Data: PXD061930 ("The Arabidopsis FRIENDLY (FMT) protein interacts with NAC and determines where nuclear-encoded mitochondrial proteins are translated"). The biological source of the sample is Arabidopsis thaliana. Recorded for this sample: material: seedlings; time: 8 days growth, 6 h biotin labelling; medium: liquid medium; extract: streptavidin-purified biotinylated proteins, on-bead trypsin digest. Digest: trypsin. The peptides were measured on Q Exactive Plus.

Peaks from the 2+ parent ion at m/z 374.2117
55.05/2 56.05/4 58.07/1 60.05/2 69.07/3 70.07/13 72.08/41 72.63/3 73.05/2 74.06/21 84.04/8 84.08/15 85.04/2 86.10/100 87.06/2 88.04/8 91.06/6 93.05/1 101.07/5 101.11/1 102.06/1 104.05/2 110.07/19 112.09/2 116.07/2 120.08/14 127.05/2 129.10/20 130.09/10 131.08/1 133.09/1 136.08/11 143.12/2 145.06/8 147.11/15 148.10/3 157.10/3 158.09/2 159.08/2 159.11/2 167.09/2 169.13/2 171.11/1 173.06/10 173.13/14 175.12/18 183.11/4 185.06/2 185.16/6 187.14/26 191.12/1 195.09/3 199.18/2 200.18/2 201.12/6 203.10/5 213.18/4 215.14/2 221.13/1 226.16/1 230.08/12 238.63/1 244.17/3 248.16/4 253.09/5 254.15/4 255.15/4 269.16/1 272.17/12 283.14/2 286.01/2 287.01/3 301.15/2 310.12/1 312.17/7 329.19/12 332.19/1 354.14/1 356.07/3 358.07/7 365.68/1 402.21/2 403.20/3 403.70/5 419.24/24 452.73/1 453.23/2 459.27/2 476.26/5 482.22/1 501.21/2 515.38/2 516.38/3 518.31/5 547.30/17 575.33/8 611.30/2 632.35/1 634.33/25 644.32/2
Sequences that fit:
1. ISAFPGR: 0.95
Molecular formula: C34H54N10O9; Calculated mass: 746.4075 Da; Error: +1.8 ppm; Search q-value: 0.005; Measured neutral mass: 746.409 Da; Order taken from the database: P5-G6
Fragment matches: 175.12 is y1, 329.19 is y3, 476.26 is y4, 238.63 is y4^2, 547.30 is y5, 634.33 is y6, 201.12 is b2, 158.09 is y1-17, 312.17 is y3-17, 183.11 is b2-18, 254.15 is b3-18, 173.13 is a2, 244.17 is a3, 403.20 is int SAFP, 60.05 is Imm-S, 70.07 is Imm-P, 86.10 is Imm-L/I, 112.09 is Imm-R-17, 120.08 is Imm-F